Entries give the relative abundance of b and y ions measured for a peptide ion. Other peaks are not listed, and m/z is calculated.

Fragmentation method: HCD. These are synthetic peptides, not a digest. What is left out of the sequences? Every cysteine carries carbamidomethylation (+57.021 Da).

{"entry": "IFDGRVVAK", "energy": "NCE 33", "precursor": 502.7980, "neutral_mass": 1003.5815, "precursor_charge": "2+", "mass_to_charge": [147.113,218.150,261.160,315.208,317.218,376.187,446.256,589.309,629.409,688.378,744.436,787.446,858.483,891.505], "rel_int": [579,180,130,110,40,30,370,60,370,110,999,200,230,969], "ann": ["y(1)","y(2)","b(2)","y(6)^2+","y(3)","b(3)","y(8)^2+","b(5)","y(6)","b(6)","y(7)","b(7)","b(8)","y(8)"]}

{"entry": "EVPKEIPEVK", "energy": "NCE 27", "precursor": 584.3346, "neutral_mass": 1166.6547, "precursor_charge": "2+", "mass_to_charge": [147.113,229.118,246.181,421.753,470.279,472.277,519.813,585.361,696.393,714.403,793.445,842.498,922.488,939.551,1021.556], "rel_int": [40,50,120,20,999,60,30,30,20,70,30,20,40,150,10], "ann": ["y(1)","b(2)","y(2)","y(7)^2+","y(8)^2+","y(4)","y(9)^2+","y(5)","b(6)","y(6)","b(7)","y(7)","b(8)","y(8)","b(9)"]}

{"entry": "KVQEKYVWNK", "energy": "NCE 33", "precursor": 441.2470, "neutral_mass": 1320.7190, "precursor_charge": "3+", "mass_to_charge": [147.113,228.171,261.156,356.229,388.719,419.235,438.253,447.235,485.272,546.303,547.785,588.314,597.319,613.367,709.367,776.430,837.462,875.499,966.504], "rel_int": [441,88,940,118,88,59,59,999,206,587,59,29,206,176,323,59,59,29,88], "ann": ["y(1)","b(2)","y(2)","b(3)","b(6)^2+","y(6)^2+","b(7)^2+","y(3)","b(4)","y(4)","y(8)^2+","b(9)^2+","y(9)^2+","b(5)","y(5)","b(6)","y(6)","b(7)","y(7)"]}

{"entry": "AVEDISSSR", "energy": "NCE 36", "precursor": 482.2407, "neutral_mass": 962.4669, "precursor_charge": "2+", "mass_to_charge": [171.113,175.119,262.151,300.155,349.183,415.182,436.215,549.299,664.326,793.369,892.437], "rel_int": [480,130,60,40,160,60,699,719,539,999,20], "ann": ["b(2)","y(1)","y(2)","b(3)","y(3)","b(4)","y(4)","y(5)","y(6)","y(7)","y(8)"]}

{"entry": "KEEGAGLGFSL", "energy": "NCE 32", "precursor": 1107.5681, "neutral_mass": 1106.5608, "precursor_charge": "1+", "mass_to_charge": [219.134,258.145,387.187,515.246,572.267,593.329,685.352,721.388,742.373,850.430,889.441,976.473], "rel_int": [160,170,180,450,390,100,999,100,400,90,669,320], "ann": ["y(2)","b(2)","b(3)","b(5)","b(6)","y(6)","b(7)","y(8)","b(8)","y(9)","b(9)","b(10)"]}

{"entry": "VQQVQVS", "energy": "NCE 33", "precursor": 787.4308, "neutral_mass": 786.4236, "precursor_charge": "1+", "mass_to_charge": [228.134,333.177,356.193,455.261,583.320,682.388], "rel_int": [799,60,999,360,110,80], "ann": ["b(2)","y(3)","b(3)","b(4)","b(5)","b(6)"]}

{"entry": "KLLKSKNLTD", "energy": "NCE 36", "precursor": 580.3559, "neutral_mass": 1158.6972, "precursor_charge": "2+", "mass_to_charge": [134.045,235.092,242.186,355.270,406.771,463.313,513.837,516.308,570.397,590.314,677.346,698.492,805.441,812.535,918.525,925.619,1031.609], "rel_int": [185,888,592,444,148,185,222,148,148,259,629,185,851,185,999,222,333], "ann": ["y(1)","y(2)","b(2)","b(3)","b(7)^2+","b(8)^2+","b(9)^2+","y(9)^2+","b(5)","y(5)","y(6)","b(6)","y(7)","b(7)","y(8)","b(8)","y(9)"]}

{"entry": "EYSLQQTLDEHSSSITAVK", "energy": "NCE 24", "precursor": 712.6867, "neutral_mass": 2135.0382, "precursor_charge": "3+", "mass_to_charge": [147.113,246.181,293.113,317.218,380.145,418.266,465.256,493.229,529.777,587.291,618.382,621.288,643.833,694.357,705.414,758.386,792.446,822.415,878.957,922.473,929.505,1004.005,1058.548,1173.575,1286.659,1387.706], "rel_int": [50,40,200,30,90,40,30,10,130,300,20,30,300,759,40,869,80,819,310,999,50,30,40,40,20,30], "ann": ["y(1)","y(2)","b(2)","y(3)","b(3)","y(4)","y(9)^2+","b(4)","y(10)^2+","y(11)^2+","y(6)","b(5)","y(12)^2+","y(13)^2+","y(7)","y(14)^2+","y(8)","y(15)^2+","y(16)^2+","y(17)^2+","y(9)","y(18)^2+","y(10)","y(11)","y(12)","y(13)"]}

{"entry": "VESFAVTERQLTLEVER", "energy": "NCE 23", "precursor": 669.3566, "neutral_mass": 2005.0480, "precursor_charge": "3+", "mass_to_charge": [229.118,316.150,532.273,534.256,574.291,630.833,636.849,645.357,687.373,736.907,737.899,746.404,772.426,845.960,889.476,953.997], "rel_int": [323,59,29,44,29,29,44,44,162,176,59,59,250,147,999,132], "ann": ["b(2)","b(3)","y(4)","b(5)","b(10)^2+","b(11)^2+","y(10)^2+","y(5)","y(11)^2+","y(12)^2+","b(13)^2+","y(6)","y(13)^2+","y(14)^2+","y(15)^2+","y(16)^2+"]}

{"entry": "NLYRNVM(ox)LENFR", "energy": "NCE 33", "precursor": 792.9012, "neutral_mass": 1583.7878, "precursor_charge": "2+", "mass_to_charge": [175.119,228.134,322.187,436.230,547.299,678.357,760.410,1149.572], "rel_int": [999,500,250,999,250,500,749,250], "ann": ["y(1)","b(2)","y(2)","y(3)","b(4)","y(5)","b(6)","b(9)"]}

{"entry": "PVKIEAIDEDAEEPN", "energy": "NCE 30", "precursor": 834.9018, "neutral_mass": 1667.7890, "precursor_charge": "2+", "mass_to_charge": [133.061,197.128,230.114,325.223,359.156,438.307,555.787,567.350,591.306,638.387,655.827,720.349,751.471,768.875,866.498,995.541,1110.568,1181.605,1310.647,1439.690], "rel_int": [130,20,999,40,40,40,40,40,10,60,20,40,90,20,30,30,40,50,60,160], "ann": ["y(1)","b(2)","y(2)","b(3)","y(3)","b(4)","b(10)^2+","b(5)","b(11)^2+","b(6)","b(12)^2+","b(13)^2+","b(7)","b(14)^2+","b(8)","b(9)","b(10)","b(11)","b(12)","b(13)"]}

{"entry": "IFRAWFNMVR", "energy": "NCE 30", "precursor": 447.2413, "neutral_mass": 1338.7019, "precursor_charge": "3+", "mass_to_charge": [175.119,261.160,274.187,405.228,488.298,519.271,540.282,613.816,666.339,674.377,821.446,852.419,923.456], "rel_int": [210,30,100,220,60,470,160,999,140,190,60,20,30], "ann": ["y(1)","b(2)","y(2)","y(3)","b(4)","y(4)","y(8)^2+","y(9)^2+","y(5)","b(5)","b(6)","y(6)","y(7)"]}